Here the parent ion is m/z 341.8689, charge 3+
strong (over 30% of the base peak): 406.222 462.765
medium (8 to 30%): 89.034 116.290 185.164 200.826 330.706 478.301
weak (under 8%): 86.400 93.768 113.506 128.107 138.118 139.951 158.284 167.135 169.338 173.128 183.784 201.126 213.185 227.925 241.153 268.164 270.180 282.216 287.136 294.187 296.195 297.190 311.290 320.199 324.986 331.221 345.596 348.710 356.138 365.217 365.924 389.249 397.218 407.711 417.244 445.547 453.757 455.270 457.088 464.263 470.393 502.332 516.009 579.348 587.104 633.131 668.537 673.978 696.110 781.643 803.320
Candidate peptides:
#1 VLDGHLLTR (0.99)
Modified residues: none | Chemical formula: C45H78N14O13 | Precursor mass error: -2.3 ppm | Matched intensity: 43% | Cleavages seen: 6 of 8 | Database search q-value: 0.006 | Order not shown by the fragments: L7-R9
Annotated peaks:
a2	185.164
y5²⁺	320.199
y6²⁺	348.710
y3	389.249
y7-H2O²⁺	397.218
y7²⁺	406.222
y8-H2O²⁺	453.757
y8²⁺	462.765
y4	502.332

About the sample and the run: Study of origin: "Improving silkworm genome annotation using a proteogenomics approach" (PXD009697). The sample is from Bombyx mori. The protease used was trypsin. Recorded on LTQ Orbitrap.